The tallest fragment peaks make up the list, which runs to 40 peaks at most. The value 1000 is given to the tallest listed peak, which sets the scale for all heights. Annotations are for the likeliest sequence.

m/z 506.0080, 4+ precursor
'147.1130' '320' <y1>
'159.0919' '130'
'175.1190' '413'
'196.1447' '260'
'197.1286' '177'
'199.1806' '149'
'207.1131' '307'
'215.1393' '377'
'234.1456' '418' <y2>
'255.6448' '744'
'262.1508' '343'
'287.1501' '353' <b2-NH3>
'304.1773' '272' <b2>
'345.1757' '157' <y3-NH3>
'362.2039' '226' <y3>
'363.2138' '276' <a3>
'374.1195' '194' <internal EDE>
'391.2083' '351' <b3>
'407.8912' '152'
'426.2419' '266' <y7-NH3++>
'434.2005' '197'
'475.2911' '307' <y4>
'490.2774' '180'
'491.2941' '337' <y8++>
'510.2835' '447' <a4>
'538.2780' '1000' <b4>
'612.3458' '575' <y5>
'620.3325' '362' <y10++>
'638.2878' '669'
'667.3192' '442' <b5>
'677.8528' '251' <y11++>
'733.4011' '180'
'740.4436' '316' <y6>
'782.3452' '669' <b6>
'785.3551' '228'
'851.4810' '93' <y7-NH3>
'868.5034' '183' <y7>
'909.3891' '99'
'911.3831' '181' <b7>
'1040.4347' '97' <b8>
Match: FRSFEDEEIQKHLQSK, 99%
PTMs: none; Molecular formula: C89H137N25O29; Monoisotopic mass: 2020.0014 Da; Error: +0.7 ppm; Explained intensity: 64%; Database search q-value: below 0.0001; From protein: A-kinase anchor protein 8 (Akap8, Q9DBR0); Location: 394-409; Organism: Mus musculus; Order not shown by the fragments: F1-R2

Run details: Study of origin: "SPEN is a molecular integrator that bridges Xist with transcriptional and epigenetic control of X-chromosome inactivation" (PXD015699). The biological source of the sample is Mus musculus. Sample details: material: nuclear extract; extract: GFP-trap immunoprecipitate. The digestion used trypsin. These are HCD spectra acquired on Q Exactive HF-X.